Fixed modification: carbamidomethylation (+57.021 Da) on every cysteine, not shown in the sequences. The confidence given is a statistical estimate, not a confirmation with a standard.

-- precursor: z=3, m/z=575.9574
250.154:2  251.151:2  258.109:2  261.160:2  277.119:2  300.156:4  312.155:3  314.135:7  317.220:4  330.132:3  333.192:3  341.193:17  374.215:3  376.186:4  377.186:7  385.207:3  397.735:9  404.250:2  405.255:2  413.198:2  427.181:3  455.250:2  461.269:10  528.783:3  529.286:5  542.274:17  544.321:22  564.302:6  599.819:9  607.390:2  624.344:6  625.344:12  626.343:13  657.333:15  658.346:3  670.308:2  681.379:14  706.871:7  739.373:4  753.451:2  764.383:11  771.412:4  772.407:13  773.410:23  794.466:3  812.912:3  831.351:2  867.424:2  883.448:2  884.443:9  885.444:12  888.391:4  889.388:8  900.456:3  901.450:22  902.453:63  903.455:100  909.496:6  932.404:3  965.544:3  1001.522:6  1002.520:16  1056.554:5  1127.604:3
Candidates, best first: {"TPDVDAAFDIHGIQAR": "99%"}
Modifications: none
Elemental formula: C75H116N22O25
Precursor mass error: +1.3 ppm
Cleavages seen: 12 of 15
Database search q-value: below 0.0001
Species: Myxococcus xanthus
Residues whose order the peaks leave open: G12-I13, Q14-R16
Labelled peaks:
int(DAA) 258.109
int(PDV) 312.155
b3 314.135
int(DVD) 330.132
y6^2 341.193
y3 374.215
int(FDI) 376.186
a4 385.207
y7^2 397.735
b4 413.198
int(PDVD) 427.181
y8^2 455.250
y9^2 528.783
y15^3 542.274
y5 544.321
y10^2 564.302
y11^2 599.819
y12^2 657.333
b7 670.308
y6 681.379
y13^2 706.871
y14^2 764.383
y7 794.466
y15^2 812.912
y8 909.496
b9 932.404
y9 1056.554
y10 1127.604

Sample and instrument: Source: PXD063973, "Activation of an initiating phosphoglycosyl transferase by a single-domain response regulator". Species: Myxococcus xanthus DK 1622. The proteins were cleaved with trypsin. Fragmentation by HCD; spectra measured on Orbitrap Exploris 480.